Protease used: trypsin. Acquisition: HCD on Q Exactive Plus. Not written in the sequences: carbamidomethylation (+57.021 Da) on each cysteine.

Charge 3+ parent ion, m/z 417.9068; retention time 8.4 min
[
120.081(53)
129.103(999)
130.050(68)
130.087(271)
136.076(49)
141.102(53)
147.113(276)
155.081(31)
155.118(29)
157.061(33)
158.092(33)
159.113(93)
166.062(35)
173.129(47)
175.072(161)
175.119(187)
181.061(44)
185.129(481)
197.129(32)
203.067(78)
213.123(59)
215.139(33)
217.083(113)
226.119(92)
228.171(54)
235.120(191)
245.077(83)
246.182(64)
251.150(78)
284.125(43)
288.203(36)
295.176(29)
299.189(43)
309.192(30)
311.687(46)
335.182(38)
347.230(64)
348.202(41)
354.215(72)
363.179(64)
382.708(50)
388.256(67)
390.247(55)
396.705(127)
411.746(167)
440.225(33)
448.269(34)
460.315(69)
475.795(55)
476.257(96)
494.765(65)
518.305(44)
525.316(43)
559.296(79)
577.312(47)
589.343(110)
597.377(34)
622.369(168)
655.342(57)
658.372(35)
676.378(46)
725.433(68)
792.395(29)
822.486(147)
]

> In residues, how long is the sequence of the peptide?
Number of residues: 12.

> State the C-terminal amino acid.
Lysine, i.e. K.

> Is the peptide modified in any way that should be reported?
No.

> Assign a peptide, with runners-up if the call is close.
DSVKPGAHLTVK (near certain)

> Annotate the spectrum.
129.103	y1-H2O
130.087	y1-NH3
147.113	y1
175.072	a2
203.067	b2
226.119	int. PGA
228.171	y2-H2O
246.182	y2
284.125	b3-H2O
299.189	y5++
347.230	y3
354.215	y7-H2O++
363.179	int. PGAH
396.705	b8++
411.746	y8++
460.315	y4
475.795	y9++
494.765	b10-H2O++
577.312	int. PGAHLT
597.377	y5
655.342	b7
725.433	y7
792.395	b8
822.486	y8

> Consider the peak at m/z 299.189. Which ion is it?
Identity of m/z 299.189: y5++ - the last 5 residues (HLTVK), charge 2+.

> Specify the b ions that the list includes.
b2, b7 and b8.

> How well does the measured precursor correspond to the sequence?
Since the calculated m/z is 417.9067, the error works out to +0.2 ppm.